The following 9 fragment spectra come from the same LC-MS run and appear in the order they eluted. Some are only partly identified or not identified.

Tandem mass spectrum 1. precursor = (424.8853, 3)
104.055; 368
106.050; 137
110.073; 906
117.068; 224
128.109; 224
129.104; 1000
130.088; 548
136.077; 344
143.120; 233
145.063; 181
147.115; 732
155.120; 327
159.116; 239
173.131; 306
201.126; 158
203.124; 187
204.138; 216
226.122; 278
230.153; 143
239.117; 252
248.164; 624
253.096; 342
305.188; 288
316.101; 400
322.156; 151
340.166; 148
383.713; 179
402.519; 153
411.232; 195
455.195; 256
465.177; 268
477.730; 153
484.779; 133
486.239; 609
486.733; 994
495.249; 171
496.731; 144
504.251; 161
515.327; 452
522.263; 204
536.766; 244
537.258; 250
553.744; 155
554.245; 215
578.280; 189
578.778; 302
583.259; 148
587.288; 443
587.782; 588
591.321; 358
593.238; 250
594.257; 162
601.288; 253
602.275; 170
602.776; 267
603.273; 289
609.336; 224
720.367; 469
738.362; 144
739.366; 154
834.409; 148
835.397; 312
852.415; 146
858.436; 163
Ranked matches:
#1 VTTHD[Dehydrated]QPTYTK [60%]
#2 VTT[Dehydrated]HDQPTYTK [15%]
#3 VTTHDQPT[Dehydrated]YTK [10%]
Measured neutral mass: 1271.634 Da
Assigned peaks (first sequence):
y_1-H2O	129.10
imm H	110.07
y_1	147.12
y_2	248.16
y_8 2+	486.24
y_1-NH3	130.09
y_6-NH3	720.37
y_10 2+	587.29
y_5-H2O	591.32
imm Y	136.08
a_2	173.13
y_10-NH3 2+	578.78
y_9 2+	536.77
y_5	609.34
y_3	411.23
y_10-H2O 2+	578.28
y_4-NH3	495.25
b_2	201.13
y_8-NH3 2+	477.73
TTH-H2O internal	322.16
TTH internal	340.17
y_7	834.41
y_2-H2O	230.15

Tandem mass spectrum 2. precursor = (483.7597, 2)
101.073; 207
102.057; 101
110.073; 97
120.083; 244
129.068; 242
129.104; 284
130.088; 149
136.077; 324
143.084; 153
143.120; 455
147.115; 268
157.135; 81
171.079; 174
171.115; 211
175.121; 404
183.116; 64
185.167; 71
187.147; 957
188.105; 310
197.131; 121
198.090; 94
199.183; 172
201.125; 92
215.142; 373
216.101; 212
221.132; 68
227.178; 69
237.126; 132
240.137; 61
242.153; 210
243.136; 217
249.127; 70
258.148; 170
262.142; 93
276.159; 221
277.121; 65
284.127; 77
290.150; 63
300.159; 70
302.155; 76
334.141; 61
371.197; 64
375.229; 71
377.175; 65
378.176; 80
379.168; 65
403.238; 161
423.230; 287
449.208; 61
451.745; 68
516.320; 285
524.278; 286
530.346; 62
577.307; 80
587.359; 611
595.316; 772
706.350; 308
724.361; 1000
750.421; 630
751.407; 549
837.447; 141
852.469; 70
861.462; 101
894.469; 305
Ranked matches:
#1 AGLEATFEK with an M+1 precursor [99%]
Theoretical neutral mass: 964.4866 Da | Backbone bonds with an ion: 8 of 8 | Measured neutral mass: 965.505 Da (M+1 peak) | Order not fixed by the main ion series: none
Assigned peaks:
y_6	724.36
y_5	595.32
y_6-H2O	706.35
y_8	894.47
y_3	423.23
y_4	524.28
y_1-H2O	129.10
y_1	147.12
imm F	120.08
b_2	129.07
y_2	276.16
b_3	242.15
a_2	101.07
y_2-H2O	258.15
y_1-NH3	130.09
y_7	837.45
imm E	102.06
y_5-H2O	577.31
GLE internal	300.16
b_4	371.20
EATF internal	449.21

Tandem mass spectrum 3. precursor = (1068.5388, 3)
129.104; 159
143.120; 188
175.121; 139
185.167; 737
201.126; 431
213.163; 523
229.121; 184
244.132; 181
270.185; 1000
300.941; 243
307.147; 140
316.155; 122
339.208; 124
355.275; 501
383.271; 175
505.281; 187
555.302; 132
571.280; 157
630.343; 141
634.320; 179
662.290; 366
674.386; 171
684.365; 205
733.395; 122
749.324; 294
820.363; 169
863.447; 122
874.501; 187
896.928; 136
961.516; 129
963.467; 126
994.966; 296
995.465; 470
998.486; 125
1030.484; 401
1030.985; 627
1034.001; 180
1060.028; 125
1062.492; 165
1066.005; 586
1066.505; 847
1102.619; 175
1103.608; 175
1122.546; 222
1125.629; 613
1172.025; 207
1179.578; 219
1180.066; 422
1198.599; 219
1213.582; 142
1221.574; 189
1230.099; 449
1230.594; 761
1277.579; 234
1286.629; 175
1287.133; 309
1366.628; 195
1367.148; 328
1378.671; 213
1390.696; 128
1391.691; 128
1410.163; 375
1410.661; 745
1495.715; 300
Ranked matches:
#1 VIGISC[Carbamidomethyl]ITN[Deamidated]LAAGM[Oxidation]QESLNHDEVVETTQR with an M+1 precursor [65%]
#2 VIGISC[Carbamidomethyl]ITNLAAGM[Oxidation]QESLNHDEVVETTQR with an M+2 precursor [25%]
Measured neutral mass: 3202.595 Da (M+1 peak)
Assigned peaks (first sequence):
b_3	270.19
y_19 2+ isotope	1066.51
y_22 2+	1230.59
y_25 2+	1410.66
a_2	185.17
y_18 2+ isotope	1030.99
y_19 2+	1066.01
b_2	213.16
a_4	355.28
y_17 2+ isotope	995.47
y_21 2+	1180.07
y_18 2+	1030.48
y_24 2+	1367.15
y_23 2+	1287.13
y_27 2+	1495.72
y_17 2+	994.97
y_20 2+	1122.55
y_25-CH4SO 2+	1378.67
y_22-H2O 2+	1221.57
y_4	505.28
y_19-CH4SO 2+	1034.00
y_5	634.32
b_4	383.27
b_6	630.34
y_1	175.12
y_8	961.52
y_18-CH4SO 2+	998.49
y_6	733.40

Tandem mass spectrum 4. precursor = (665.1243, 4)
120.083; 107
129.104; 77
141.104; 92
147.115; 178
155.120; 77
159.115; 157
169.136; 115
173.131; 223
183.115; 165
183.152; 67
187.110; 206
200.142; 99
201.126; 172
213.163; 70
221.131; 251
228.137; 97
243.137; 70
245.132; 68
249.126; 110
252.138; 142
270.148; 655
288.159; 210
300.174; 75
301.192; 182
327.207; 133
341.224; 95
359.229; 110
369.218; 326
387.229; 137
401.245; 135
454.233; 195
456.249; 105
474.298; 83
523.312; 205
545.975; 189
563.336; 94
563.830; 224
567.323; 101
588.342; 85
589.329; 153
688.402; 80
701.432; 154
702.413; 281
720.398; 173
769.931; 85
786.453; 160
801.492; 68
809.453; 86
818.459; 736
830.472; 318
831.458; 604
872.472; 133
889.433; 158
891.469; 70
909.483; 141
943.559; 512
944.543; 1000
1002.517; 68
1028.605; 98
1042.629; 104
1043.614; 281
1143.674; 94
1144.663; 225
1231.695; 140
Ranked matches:
#1 VGN[Deamidated]ALPLENIPVGTVIHNIEM[Oxidation]KPGK [65%]
#2 VGNALPLEN[Deamidated]IPVGTVIHNIEM[Oxidation]KPGK [15%]
Measured neutral mass: 2656.468 Da
Assigned peaks (first sequence):
y_7	818.46
y_2-NH3	187.11
y_15 3+	545.98
y_3	301.19
y_1	147.12
y_13 2+	720.40
b_9	909.48
b_5	456.25
y_15-H2O 2+	809.45
y_14 2+	769.93
y_13-CH4SO 2+	688.40
a_2	129.10
b_9-H2O	891.47

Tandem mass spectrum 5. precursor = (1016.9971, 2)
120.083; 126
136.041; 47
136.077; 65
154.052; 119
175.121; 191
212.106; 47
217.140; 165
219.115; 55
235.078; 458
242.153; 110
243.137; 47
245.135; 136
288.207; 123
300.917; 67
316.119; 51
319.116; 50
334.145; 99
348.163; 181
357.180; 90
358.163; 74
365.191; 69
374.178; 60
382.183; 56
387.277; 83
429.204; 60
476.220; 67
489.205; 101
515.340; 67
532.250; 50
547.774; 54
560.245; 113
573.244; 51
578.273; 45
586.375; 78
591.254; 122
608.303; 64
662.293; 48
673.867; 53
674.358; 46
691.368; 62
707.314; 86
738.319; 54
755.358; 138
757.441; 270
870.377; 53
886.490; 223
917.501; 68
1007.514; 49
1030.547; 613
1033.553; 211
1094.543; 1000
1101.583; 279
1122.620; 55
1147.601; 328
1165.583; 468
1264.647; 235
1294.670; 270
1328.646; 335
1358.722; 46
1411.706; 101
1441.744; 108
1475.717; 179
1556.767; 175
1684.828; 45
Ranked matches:
#1 SM[Oxidation]LQDFFNFEGNAQVLR with an M+1 precursor [99%]
Theoretical neutral mass: 2030.9520 Da | Backbone bonds with an ion: 14 of 16 | Measured neutral mass: 2031.980 Da (M+1 peak) | Order not fixed by the main ion series: S1-M2, G11-N12
Assigned peaks:
b_2	235.08
y_10	1147.60
y_7	757.44
y_11	1294.67
y_8	886.49
y_9	1033.55
y_1	175.12
b_3	348.16
y_13	1556.77
imm F	120.08
y_2	288.21
b_5	591.25
y_12	1441.74
FEG internal	334.15
LQD internal	357.18
y_3	387.28
y_5	586.38
b_4	476.22
y_4	515.34
b_6	738.32
b_5-H2O	573.24
y_14	1684.83

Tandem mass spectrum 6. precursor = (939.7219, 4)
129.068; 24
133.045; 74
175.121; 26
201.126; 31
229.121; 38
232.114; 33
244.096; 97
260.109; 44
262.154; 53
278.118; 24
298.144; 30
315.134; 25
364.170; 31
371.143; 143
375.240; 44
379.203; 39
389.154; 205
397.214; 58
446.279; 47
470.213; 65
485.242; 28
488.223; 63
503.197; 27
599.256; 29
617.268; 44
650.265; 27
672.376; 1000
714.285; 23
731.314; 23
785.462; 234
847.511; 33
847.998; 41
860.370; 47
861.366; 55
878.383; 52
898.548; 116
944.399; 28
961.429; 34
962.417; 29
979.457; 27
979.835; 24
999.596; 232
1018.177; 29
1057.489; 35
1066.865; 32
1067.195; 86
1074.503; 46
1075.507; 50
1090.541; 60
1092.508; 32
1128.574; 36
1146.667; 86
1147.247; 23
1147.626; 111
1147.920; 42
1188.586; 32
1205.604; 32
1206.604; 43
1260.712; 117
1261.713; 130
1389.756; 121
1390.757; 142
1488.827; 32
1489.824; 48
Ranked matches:
#1 GADAGLAFDGDGDRVIAVDELGQIVDGDKIMYIC[Carbamidomethyl]GK with an M+2 precursor [60%]
Measured neutral mass: 3754.858 Da (M+2 peak)
Assigned peaks:
b_3	244.10
y_29 3+ isotope	1067.20
imm C(cam)	133.05
y_30 3+	1090.54
y_29 3+	1066.87
y_3	364.17
b_6	485.24
b_4	315.13
b_2	129.07
y_32 3+	1147.25

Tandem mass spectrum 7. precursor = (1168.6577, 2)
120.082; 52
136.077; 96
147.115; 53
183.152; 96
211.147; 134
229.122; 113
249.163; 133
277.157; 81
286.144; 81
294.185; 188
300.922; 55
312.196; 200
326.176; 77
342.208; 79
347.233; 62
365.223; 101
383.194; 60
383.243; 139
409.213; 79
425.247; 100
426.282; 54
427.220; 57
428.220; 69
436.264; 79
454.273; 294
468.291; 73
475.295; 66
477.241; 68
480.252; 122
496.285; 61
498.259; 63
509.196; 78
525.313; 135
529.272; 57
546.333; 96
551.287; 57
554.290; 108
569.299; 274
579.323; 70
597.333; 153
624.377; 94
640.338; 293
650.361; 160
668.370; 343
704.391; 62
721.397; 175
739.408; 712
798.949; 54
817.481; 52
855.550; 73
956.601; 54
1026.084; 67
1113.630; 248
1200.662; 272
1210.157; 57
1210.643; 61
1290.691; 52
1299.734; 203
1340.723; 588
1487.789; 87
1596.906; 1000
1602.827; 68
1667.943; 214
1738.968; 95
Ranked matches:
#1 AVDPLTAAPSIVSPAQLDELSIK with an M+1 precursor [99%]
Theoretical neutral mass: 2334.2682 Da | Backbone bonds with an ion: 13 of 22 | Measured neutral mass: 2335.301 Da (M+1 peak) | Order not fixed by the main ion series: A1-D3, P9-I11, P14-Q16, D18-L20, S21-I22
Assigned peaks:
y_15	1596.91
b_8	739.41
b_7	668.37
PLTAA internal	454.27
y_11	1200.66
y_10	1113.63
y_16	1667.94
y_12	1299.73
PLT internal	312.20
PLT-H2O internal	294.19
b_8-H2O	721.40
b_6	597.33
PL internal	211.15
LD internal	229.12
VDPL internal	425.25
PL-CO internal	183.15
y_17	1738.97
b_3	286.14
DPL internal	326.18
a_5	468.29
b_6-H2O	579.32
AQLD internal	428.22
y_3	347.23
y_6	704.39
b_5	496.29
b_4	383.19
y_15 2+	798.95
y_1	147.12
y_7	817.48

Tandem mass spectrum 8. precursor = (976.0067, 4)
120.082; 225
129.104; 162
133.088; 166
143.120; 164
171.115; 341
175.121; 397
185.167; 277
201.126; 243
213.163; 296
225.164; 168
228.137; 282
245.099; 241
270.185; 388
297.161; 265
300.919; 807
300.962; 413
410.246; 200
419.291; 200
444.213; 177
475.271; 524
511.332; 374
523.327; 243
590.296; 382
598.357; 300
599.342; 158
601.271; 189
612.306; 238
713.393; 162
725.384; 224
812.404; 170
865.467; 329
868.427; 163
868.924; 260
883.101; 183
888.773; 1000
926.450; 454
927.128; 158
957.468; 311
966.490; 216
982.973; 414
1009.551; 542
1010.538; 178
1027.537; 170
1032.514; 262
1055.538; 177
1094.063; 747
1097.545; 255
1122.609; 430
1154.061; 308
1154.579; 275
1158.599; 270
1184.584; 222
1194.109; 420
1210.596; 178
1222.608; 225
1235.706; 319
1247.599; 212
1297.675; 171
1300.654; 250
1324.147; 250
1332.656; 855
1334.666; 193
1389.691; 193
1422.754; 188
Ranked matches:
#1 GLVQLSDPAQLLPM[Oxidation]INEVLDNNAQSIEDFKN[Deamidated]GKDR with an M+2 precursor [90%]
Theoretical neutral mass: 3897.9418 Da | Backbone bonds with an ion: 18 of 34 | Measured neutral mass: 3899.998 Da (M+2 peak) | Order not fixed by the main ion series: G1-L2, Q4-L5, P8-Q10, P13-M14, N16-E17, L19-D20, N21-S25, I26-D28, F29-K30, G32-D34
Assigned peaks:
y_23 3+	888.77
y_23 2+	1332.66
b_10	1009.55
y_4	475.27
y_24 3+	926.45
b_11	1122.61
y_17 2+	982.97
y_1	175.12
b_3	270.19
y_5	590.30
b_5	511.33
b_2	171.12
y_7	865.47
b_12	1235.71
y_20 2+	1154.06
b_6	598.36
LV internal	213.16
VQ internal	228.14
LV-CO internal	185.17
PAQ internal	297.16
y_18 2+	1032.51
y_15 2+	868.92
y_23-NH3 2+	1324.15
y_23-CH4SO 2+	1300.65
LS internal	201.13
PAQLL internal	523.33
PM[Oxidation] internal	245.10
y_10	1222.61
imm F	120.08
PAQL internal	410.25
PM[Oxidation]INE internal	601.27
y_21 2+	1210.60
QLSD internal	444.21
a_2	143.12
b_7	713.39

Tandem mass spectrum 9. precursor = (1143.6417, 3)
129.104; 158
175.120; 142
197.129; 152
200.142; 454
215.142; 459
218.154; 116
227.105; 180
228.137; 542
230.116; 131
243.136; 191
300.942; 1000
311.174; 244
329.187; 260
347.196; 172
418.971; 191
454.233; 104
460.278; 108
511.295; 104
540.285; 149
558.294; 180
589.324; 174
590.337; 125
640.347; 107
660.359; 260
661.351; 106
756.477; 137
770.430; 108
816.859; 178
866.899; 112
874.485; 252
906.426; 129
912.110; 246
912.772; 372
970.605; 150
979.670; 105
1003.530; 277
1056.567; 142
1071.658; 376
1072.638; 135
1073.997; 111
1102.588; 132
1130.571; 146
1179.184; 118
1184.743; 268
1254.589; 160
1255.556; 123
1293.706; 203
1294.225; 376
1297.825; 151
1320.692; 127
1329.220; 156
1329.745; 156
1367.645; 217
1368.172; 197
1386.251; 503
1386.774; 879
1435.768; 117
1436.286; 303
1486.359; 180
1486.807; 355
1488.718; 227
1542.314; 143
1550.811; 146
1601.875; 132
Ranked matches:
#1 NLTQTVNANDNELFIADKELITTLNLQILR with an M+1 precursor [60%]
#2 NLTQTVN[Deamidated]ANDNELFIADKELITTLNLQILR [15%]
#3 NLTQTVNAN[Deamidated]DNELFIADKELITTLNLQILR [10%]
Measured neutral mass: 3427.903 Da (M+1 peak)
Assigned peaks (first sequence):
b_2	228.14
y_24 2+	1386.25
a_2	200.14
y_9	1071.66
y_10	1184.74
b_3	329.19
b_3-H2O	311.17
y_22 2+	1293.71
b_5	558.29
y_23 2+	1329.22
y_11	1297.83
y_8	970.61
b_5-H2O	540.29
y_1	175.12
y_6	756.48
y_23-NH3 2+	1320.69
y_20 2+	1179.18
y_25 2+	1435.77

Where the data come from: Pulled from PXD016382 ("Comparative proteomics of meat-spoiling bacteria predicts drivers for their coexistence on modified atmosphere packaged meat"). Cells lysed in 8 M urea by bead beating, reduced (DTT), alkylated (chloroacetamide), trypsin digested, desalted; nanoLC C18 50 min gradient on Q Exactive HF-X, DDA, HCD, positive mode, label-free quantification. Sample details: material: bacterial cells; medium: meat simulation medium; time: exponential growth phase. Digestion: trypsin. The peptide ions were fragmented by HCD; the mass spectrometer was Q Exactive HF-X.